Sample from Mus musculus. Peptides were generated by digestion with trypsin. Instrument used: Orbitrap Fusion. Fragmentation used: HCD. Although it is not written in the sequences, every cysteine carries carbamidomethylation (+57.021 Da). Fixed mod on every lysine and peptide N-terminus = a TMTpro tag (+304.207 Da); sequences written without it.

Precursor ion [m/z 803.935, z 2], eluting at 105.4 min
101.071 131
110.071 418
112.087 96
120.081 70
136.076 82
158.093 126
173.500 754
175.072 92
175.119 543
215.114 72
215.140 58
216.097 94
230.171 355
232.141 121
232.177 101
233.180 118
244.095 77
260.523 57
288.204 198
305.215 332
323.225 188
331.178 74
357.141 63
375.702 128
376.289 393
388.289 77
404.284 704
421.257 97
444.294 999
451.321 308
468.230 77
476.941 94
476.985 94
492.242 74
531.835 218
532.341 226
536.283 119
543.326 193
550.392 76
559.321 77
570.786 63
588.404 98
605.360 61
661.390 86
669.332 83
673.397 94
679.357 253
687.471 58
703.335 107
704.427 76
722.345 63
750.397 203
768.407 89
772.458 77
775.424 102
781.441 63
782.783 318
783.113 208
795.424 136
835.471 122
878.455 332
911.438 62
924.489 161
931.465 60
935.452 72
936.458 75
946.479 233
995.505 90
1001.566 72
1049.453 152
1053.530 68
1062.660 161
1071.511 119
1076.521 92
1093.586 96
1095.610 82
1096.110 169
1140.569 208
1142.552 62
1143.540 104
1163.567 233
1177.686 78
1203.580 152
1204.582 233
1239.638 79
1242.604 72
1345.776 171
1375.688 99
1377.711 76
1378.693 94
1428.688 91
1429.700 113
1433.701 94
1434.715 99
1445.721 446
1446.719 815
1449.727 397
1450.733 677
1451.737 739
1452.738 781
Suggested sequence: VQENCIDLVGR
Est. probability: 90%
Chemical formula: C61[13C]7H116N18[15N]2O22S
Monoisotopic mass: 1605.8469 Da
Share of listed intensity explained: 26%
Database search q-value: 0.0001
Species: Mus musculus
Neutral mass: 1605.855 Da
Fragment assignments:
imm Q	101.071
imm R-NH3	112.087
y1-NH3	158.093
y1	175.119
y2-NH3	215.114
y2	232.141
tag ion	305.215
a1	376.289
b1	404.284
y4	444.294
b2	532.341
y5	559.321
b3	661.390
b4	775.424
parent-NH3++	795.424
b5	935.452
b5 isotope	936.458
y8	946.479
b7	1163.567
y10	1203.580
Apparently also in the isolation window: VM[+15.9949]LGETNPADSKPGTIR, charge 3, m/z 804.11; its peaks: y2 288.204, y5 543.326, y7 1062.660, y8 1177.686, y10 1345.776